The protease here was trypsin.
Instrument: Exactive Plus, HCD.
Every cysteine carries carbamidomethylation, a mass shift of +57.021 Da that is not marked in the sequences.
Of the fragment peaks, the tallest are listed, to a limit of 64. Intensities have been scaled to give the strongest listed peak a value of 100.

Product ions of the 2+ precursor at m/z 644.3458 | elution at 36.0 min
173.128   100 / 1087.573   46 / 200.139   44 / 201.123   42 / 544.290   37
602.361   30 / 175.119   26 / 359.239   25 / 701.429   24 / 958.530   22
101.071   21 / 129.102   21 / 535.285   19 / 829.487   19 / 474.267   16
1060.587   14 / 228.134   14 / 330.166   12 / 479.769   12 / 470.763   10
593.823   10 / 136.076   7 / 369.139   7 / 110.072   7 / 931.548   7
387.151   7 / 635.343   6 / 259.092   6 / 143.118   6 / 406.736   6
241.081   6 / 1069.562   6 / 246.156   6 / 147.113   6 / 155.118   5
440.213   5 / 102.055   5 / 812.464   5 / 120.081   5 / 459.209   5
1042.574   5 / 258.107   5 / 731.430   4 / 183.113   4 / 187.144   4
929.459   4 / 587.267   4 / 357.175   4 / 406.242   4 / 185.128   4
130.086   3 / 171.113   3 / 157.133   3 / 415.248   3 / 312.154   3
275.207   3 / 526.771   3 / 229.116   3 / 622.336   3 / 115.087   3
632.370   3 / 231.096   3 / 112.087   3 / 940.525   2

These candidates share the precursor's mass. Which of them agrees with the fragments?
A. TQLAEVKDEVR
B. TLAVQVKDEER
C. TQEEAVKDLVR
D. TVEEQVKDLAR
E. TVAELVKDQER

Option: D; peptide: TVEEQVKDLAR. The b and y ion matches total 2 for A, 2 for B, 2 for C, 18 for D and 5 for E.

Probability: 0.99
Annotated peaks: 101.07 [imm Q] | 102.06 [imm E] | 112.09 [imm R-NH3] | 157.13 [int. LA-CO] | 173.13 [a2] | 175.12 [y1] | 183.11 [b2-H2O] | 185.13 [int. LA] | 200.14 [int. QV-CO] | 201.12 [b2] | 228.13 [int. QV] | 231.10 [int. EE-CO] | 241.08 [int. EE-H2O] | 246.16 [y2] | 258.11 [int. EQ] | 259.09 [int. EE] | 312.15 [b3-H2O] | 330.17 [b3] | 357.18 [int. EQV] | 359.24 [y3] | 369.14 [int. EEQ-H2O] | 387.15 [int. EEQ] | 406.24 [y7-H2O++] | 406.74 [y7-NH3++] | 415.25 [y7++] | 459.21 [b4] | 470.76 [y8-H2O++] | 474.27 [y4] | 479.77 [y8++] | 535.29 [y9-H2O++] | 544.29 [y9++] | 587.27 [b5] | 593.82 [y10++] | 602.36 [y5] | 635.34 [precursor-H2O++] | 701.43 [y6] | 812.46 [y7-NH3] | 829.49 [y7] | 929.46 [b8] | 940.53 [y8-H2O] | 958.53 [y8] | 1069.56 [y9-H2O] | 1087.57 [y9]